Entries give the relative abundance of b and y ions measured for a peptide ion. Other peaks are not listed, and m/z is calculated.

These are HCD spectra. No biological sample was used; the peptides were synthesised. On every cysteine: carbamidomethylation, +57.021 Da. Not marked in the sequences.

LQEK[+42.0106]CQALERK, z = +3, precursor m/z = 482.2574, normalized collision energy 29
147.113 = 100 = y1
152.111 = 10 = y2++
242.150 = 310 = b2
273.174 = 30 = y4++
303.214 = 190 = y2
351.168 = 60 = b5++
371.193 = 20 = b3
372.722 = 20 = y6++
432.257 = 270 = y3
452.737 = 190 = y7++
537.790 = 360 = y8++
541.298 = 110 = b4
545.341 = 480 = y4
602.311 = 999 = y9++
616.378 = 460 = y5
649.830 = 30 = b10++
666.340 = 450 = y10++
701.329 = 30 = b5
744.436 = 190 = y6
829.387 = 20 = b6
904.467 = 270 = y7
1074.572 = 30 = y8

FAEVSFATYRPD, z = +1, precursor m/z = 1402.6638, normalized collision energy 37
219.113 = 999 = b2
231.098 = 519 = y2
348.155 = 989 = b3
387.199 = 250 = y3
447.224 = 230 = b4
534.256 = 210 = b5
550.262 = 150 = y4
722.347 = 130 = y6
1055.516 = 250 = y9
1172.573 = 150 = b10

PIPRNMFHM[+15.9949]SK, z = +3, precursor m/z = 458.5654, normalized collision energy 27
147.113 = 20 = y1
211.144 = 90 = b2
234.145 = 20 = y2
381.180 = 30 = y3
518.239 = 40 = y4
582.276 = 999 = y9++
638.818 = 70 = y10++